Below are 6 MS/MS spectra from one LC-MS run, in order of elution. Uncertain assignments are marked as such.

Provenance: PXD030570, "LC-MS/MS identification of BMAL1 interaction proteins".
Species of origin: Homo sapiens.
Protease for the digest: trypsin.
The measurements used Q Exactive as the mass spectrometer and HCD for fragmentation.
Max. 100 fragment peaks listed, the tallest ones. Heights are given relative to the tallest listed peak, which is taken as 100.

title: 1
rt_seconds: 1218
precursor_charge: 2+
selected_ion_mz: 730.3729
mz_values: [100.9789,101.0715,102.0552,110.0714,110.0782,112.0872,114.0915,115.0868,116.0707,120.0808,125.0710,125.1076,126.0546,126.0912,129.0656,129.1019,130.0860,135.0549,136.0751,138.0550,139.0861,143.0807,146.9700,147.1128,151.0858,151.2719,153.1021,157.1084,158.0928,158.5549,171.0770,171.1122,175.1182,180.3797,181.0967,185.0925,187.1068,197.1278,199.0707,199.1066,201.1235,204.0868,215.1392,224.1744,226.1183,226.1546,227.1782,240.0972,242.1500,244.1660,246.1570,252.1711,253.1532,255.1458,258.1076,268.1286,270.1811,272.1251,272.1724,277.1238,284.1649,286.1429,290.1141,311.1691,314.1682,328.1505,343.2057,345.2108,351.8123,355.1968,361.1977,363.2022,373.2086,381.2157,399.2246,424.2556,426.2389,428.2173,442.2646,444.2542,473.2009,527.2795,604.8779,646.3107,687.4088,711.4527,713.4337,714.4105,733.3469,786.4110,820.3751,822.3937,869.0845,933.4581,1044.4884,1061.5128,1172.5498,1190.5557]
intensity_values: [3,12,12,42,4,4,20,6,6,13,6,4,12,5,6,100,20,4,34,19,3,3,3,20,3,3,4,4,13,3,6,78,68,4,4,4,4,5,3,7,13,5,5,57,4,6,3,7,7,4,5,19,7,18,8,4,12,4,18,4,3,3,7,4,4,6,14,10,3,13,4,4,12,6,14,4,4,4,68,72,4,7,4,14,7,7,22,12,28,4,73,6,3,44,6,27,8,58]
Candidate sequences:
1. (ac)-VKEQLSSSDTAPR (confidence 0.85)
Modifications: acetylation on the N-terminus
Assignments:
m/z 175.1182: y1
m/z 272.1724: y2
m/z 343.2057: y3
m/z 444.2542: y4
m/z 646.3107: y6
m/z 733.3469: y7
m/z 820.3751: y8
m/z 933.4581: y9
m/z 1061.5128: y10
m/z 1190.5557: y11
m/z 270.1811: b2
m/z 399.2246: b3
m/z 527.2795: b4
m/z 157.1084: y1-H2O
m/z 158.0928: y1-NH3
m/z 255.1458: y2-NH3
m/z 426.2389: y4-H2O
m/z 1044.4884: y10-NH3
m/z 1172.5498: y11-H2O
m/z 252.1711: b2-H2O
m/z 253.1532: b2-NH3
m/z 381.2157: b3-H2O
m/z 355.1968: b6-H2O++
m/z 114.0915: a1
m/z 201.1235: internal LS
m/z 240.0972: internal EQ-H2O
m/z 242.1500: internal QL
m/z 258.1076: internal EQ
m/z 101.0715: Imm-Q
m/z 102.0552: Imm-E
m/z 112.0872: Imm-R-NH3

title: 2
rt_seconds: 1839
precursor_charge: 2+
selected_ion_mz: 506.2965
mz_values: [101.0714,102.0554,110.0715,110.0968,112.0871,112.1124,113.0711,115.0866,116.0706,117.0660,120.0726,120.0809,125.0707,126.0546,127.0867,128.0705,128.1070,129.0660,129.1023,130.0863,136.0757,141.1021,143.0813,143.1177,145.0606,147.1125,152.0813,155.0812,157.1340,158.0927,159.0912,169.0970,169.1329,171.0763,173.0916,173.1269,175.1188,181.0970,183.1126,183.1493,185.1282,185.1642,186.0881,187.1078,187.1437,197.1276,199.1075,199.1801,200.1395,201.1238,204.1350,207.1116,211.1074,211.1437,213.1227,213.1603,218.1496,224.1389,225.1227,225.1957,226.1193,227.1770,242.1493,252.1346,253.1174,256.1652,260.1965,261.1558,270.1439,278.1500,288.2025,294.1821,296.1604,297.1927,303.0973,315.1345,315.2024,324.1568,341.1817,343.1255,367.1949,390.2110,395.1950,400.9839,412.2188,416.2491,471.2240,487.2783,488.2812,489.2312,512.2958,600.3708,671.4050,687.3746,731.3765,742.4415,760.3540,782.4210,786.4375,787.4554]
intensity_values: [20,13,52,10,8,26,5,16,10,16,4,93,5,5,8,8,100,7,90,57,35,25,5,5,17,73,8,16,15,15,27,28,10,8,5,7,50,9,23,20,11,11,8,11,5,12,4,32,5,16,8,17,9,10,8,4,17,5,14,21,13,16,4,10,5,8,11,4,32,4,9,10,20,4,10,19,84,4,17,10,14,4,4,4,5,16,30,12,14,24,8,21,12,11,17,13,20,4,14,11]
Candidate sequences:
1. (ac)-LNAALATPAK (confidence 0.85)
Modifications: acetylation on the N-terminus
Assignments:
m/z 147.1125: y1
m/z 218.1496: y2
m/z 315.2024: y3
m/z 416.2491: y4
m/z 600.3708: y6
m/z 671.4050: y7
m/z 742.4415: y8
m/z 270.1439: b2
m/z 341.1817: b3
m/z 412.2188: b4
m/z 129.1023: y1-H2O
m/z 130.0863: y1-NH3
m/z 200.1395: y2-H2O
m/z 201.1238: y2-NH3
m/z 297.1927: y3-H2O
m/z 252.1346: b2-H2O
m/z 253.1174: b2-NH3
m/z 324.1568: b3-NH3
m/z 395.1950: b4-NH3
m/z 128.1070: a1
m/z 242.1493: a2
m/z 256.1652: internal AAL

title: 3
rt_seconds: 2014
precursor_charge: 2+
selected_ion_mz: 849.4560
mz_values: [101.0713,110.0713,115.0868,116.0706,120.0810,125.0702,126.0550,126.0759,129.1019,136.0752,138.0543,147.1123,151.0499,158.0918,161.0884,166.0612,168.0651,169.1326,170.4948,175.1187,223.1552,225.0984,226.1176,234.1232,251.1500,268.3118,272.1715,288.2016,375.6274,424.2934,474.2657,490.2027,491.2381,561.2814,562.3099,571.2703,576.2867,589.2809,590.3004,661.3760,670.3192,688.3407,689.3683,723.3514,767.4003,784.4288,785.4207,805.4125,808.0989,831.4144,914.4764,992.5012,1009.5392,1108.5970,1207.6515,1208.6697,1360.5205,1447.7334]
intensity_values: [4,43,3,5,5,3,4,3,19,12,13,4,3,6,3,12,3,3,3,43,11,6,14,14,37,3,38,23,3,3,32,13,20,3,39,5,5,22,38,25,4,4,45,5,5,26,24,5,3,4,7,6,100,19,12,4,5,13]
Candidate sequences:
1. LHSH(ox)VVPQPVNGEIR (confidence 0.75)
Assignments:
m/z 175.1187: y1
m/z 288.2016: y2
m/z 474.2657: y4
m/z 784.4288: y7
m/z 1009.5392: y9
m/z 1108.5970: y10
m/z 251.1500: b2
m/z 491.2381: b4
m/z 590.3004: b5
m/z 689.3683: b6
m/z 914.4764: b8
m/z 158.0918: y1-NH3
m/z 767.4003: y7-NH3
m/z 992.5012: y9-NH3
m/z 223.1552: a2
m/z 562.3099: a5
m/z 661.3760: a6
m/z 225.0984: internal HS
m/z 226.1176: internal PQ
m/z 101.0713: Imm-Q
m/z 110.0713: Imm-H

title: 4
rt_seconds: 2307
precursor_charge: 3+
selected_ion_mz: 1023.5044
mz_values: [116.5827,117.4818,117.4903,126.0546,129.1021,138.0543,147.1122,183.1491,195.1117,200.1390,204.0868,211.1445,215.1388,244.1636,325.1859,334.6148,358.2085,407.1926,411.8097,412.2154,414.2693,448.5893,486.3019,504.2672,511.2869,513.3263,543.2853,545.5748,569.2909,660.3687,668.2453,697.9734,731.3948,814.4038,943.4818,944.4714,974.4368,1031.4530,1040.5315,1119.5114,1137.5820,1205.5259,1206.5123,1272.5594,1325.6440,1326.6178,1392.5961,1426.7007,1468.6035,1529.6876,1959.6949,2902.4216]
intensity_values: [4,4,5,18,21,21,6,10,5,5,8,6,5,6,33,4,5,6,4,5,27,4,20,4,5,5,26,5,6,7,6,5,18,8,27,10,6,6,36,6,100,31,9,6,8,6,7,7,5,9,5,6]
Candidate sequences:
1. (ac)-IRGSSPSSC(cam)GSSPLNITSTPPPDASSPGGKK (confidence 0.80)
Assignments:
m/z 147.1122: y1
m/z 486.3019: y5
m/z 660.3687: y7
m/z 731.3948: y8
m/z 943.4818: y10
m/z 1040.5315: y11
m/z 1137.5820: y12
m/z 569.2909: y12++
m/z 1325.6440: y14
m/z 1426.7007: y15
m/z 543.2853: b5
m/z 814.4038: b8
m/z 974.4368: b9
m/z 1031.4530: b10
m/z 1205.5259: b12
m/z 1529.6876: b15
m/z 129.1021: y1-H2O
m/z 183.1491: internal PL-CO
m/z 195.1117: internal PP
m/z 211.1445: internal PL
m/z 215.1388: internal IT
m/z 325.1859: internal PLN
m/z 407.1926: internal PPPD
m/z 412.2154: internal SPLN

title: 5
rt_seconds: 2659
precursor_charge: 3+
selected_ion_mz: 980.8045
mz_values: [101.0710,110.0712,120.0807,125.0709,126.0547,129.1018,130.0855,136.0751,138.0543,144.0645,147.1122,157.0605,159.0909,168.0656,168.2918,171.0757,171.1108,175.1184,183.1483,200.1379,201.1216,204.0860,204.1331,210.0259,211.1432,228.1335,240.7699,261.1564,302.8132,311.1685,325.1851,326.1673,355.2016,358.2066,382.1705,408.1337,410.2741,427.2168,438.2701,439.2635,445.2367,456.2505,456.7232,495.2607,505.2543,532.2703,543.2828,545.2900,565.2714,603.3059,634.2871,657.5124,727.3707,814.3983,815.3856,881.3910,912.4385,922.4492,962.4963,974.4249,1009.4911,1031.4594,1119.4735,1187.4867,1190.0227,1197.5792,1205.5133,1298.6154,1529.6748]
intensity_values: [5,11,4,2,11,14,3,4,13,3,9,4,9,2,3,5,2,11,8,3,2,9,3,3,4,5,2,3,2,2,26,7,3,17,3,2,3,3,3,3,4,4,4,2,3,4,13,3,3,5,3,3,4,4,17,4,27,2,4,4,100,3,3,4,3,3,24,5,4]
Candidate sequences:
1. (ac)-IRGSSPSSC(cam)GSSPLNITSTPPPDASSPGGK (confidence 0.85)
Modifications: acetylation on the N-terminus and carbamidomethylation on C9
Assignments:
m/z 147.1122: y1
m/z 204.1331: y2
m/z 261.1564: y3
m/z 358.2066: y4
m/z 445.2367: y5
m/z 532.2703: y6
m/z 603.3059: y7
m/z 815.3856: y9
m/z 912.4385: y10
m/z 456.7232: y10++
m/z 1009.4911: y11
m/z 505.2543: y11++
m/z 1197.5792: y13
m/z 1298.6154: y14
m/z 456.2505: b4
m/z 543.2828: b5
m/z 727.3707: b7
m/z 814.3983: b8
m/z 974.4249: b9
m/z 1031.4594: b10
m/z 1205.5133: b12
m/z 129.1018: y1-H2O
m/z 130.0855: y1-NH3
m/z 183.1483: internal PL-CO
m/z 200.1379: internal LN-CO
m/z 211.1432: internal PL
m/z 228.1335: internal LN
m/z 325.1851: internal PLN
m/z 438.2701: internal PLNI

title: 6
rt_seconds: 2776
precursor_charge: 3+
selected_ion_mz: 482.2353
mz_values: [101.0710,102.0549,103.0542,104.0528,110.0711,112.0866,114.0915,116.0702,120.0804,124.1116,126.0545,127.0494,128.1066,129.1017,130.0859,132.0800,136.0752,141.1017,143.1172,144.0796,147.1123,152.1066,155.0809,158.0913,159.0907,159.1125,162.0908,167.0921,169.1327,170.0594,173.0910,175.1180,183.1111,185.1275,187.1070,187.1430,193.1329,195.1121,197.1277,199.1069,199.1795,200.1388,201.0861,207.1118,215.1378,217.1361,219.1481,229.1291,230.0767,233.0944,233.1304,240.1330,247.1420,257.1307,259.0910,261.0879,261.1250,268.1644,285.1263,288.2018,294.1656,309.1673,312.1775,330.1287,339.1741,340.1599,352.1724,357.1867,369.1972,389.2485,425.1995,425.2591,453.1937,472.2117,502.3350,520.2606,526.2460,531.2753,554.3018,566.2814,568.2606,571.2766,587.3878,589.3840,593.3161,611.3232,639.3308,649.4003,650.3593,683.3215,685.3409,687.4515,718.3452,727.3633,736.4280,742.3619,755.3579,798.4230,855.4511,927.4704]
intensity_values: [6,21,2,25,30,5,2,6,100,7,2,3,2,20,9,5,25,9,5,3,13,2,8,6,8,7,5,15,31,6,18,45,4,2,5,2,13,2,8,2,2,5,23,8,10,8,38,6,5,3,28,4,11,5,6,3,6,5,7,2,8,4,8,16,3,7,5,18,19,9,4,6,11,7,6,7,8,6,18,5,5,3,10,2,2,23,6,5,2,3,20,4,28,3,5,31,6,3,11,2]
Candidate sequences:
1. M(ox)IAEEIME(cam)IHR (confidence 0.35)
2. M(ox)IAE(cam)EIMEIHR (confidence 0.25)
3. M(ox)IAEE(cam)IMEIHR (confidence 0.05)
Localization is not certain.
Assignments under the best match:
m/z 175.1180: y1
m/z 312.1775: y2
m/z 425.2591: y3
m/z 611.3232: y4
m/z 742.3619: y5
m/z 855.4511: y6
m/z 261.1250: b2
m/z 158.0913: y1-NH3
m/z 294.1656: y2-H2O
m/z 593.3161: y4-H2O
m/z 197.1277: b2-CH4SO
m/z 268.1644: b3-CH4SO
m/z 526.2460: b5-CH4SO
m/z 639.3308: b6-CH4SO
m/z 233.1304: a2
m/z 330.1287: internal AEE
m/z 102.0549: Imm-E
m/z 104.0528: Imm-M
m/z 110.0711: Imm-H
m/z 112.0866: Imm-R-NH3